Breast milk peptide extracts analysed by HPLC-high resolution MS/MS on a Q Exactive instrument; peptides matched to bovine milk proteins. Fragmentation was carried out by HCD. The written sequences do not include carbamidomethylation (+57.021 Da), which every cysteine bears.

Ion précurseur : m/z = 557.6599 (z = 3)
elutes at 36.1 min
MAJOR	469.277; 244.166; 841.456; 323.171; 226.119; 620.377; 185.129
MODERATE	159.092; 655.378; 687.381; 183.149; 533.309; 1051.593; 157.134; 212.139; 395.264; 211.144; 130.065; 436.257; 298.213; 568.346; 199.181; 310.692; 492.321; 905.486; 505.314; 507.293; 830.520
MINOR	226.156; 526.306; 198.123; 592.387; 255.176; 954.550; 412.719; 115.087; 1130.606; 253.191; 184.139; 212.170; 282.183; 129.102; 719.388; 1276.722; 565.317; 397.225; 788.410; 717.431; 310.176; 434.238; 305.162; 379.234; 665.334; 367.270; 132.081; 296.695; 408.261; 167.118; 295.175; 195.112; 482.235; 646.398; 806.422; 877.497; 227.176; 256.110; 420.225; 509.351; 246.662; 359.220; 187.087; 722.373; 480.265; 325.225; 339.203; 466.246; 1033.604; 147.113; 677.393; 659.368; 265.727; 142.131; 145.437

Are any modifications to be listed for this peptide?
No, there is none to report.

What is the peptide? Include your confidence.
LALPPQPLWSVPQPK
Est. probability: 0.99

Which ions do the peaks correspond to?
m/z 129.102: y1-18
m/z 147.113: y1
m/z 157.134: a2
m/z 159.092: W immonium
m/z 167.118: b2-18
m/z 183.149: internal-LP-28
m/z 185.129: b2
m/z 195.112: internal-PP
m/z 198.123: internal-PQ-28
m/z 211.144: internal-LP
m/z 226.119: internal-PQ
m/z 226.156: y2-18
m/z 244.166: y2
m/z 282.183: internal-ALP
m/z 298.213: b3
m/z 323.171: internal-PPQ
m/z 339.203: internal-QPL
m/z 367.270: a4
m/z 379.234: internal-ALPP
m/z 395.264: b4
m/z 397.225: internal-PLW
m/z 412.719: y7-17^2
m/z 420.225: internal-PPQP
m/z 436.257: internal-LPPQ
m/z 469.277: y4
m/z 492.321: b5
m/z 526.306: y9^2
m/z 533.309: internal-PPQPL
m/z 568.346: y5
m/z 620.377: b6
m/z 655.378: y6
m/z 687.381: y12^2
m/z 717.431: b7
m/z 719.388: internal-PPQPLW
m/z 830.520: b8
m/z 841.456: y7
m/z 954.550: y8
m/z 1051.593: y9